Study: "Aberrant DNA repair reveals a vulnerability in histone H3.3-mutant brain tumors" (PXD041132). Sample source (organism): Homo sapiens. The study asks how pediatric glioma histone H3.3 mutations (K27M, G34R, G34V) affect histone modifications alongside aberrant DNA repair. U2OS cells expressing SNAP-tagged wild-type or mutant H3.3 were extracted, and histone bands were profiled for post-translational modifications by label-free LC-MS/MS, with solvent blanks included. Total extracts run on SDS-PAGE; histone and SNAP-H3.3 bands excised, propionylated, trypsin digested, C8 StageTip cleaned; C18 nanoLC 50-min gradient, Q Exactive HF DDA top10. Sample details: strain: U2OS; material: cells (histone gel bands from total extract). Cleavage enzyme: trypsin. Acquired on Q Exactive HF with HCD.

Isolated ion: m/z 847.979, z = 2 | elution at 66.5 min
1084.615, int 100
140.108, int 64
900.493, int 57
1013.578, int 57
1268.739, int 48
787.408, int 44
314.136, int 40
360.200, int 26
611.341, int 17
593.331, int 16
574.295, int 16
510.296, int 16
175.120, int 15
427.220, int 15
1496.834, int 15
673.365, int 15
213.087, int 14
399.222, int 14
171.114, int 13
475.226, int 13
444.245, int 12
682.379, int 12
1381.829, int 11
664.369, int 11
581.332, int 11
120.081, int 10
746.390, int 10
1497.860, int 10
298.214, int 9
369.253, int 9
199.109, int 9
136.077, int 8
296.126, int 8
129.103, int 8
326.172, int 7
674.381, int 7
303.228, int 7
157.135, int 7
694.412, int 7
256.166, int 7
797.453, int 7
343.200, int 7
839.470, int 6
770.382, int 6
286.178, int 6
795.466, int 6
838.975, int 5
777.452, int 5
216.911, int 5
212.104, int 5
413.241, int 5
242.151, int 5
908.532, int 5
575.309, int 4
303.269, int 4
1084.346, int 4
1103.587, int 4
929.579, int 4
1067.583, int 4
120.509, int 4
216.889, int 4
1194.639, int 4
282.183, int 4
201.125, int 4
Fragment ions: y1 175.120, y3 360.200, y4 475.226, y5 574.295, y6 673.365, y7 787.408, y8 900.493, y9 1013.578, y10 1084.615, y11 1268.739, y12 1381.829, y14++ 797.453, b2 199.109, b3 314.136, b4 427.220, b5 611.341, b6 682.379, b7 795.466, y7-NH3 770.382, y10-NH3 1067.583, b3-H2O 296.126, b5-H2O 593.331, b6-H2O 664.369, b7-H2O 777.452, a2 171.114, a4 399.222, prec-H2O++ 838.975, prec-NH3++ 839.470, internal-PD 213.087, internal-K[+56.0262]A 256.166, internal-LK[+56.0262] 298.214, internal-PDL 326.172, internal-LK[+56.0262]A 369.253, internal-DLK[+56.0262] 413.241, internal-PDLK[+56.0262] 510.296, internal-PDLK[+56.0262]A 581.332, internal-PDLK[+56.0262]AL 694.412
Call: TPDLK[+56.0262]ALLNVVDNAR, 0.90
Monoisotopic mass: 1693.9363 Da; Intensity explained: 75%; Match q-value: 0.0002; From protein: 5'-3' exonuclease PLD3 (PLD3, Q8IV08); Protein positions: 305-319; Organism: Homo sapiens; Stretches of unproven order: N13-A14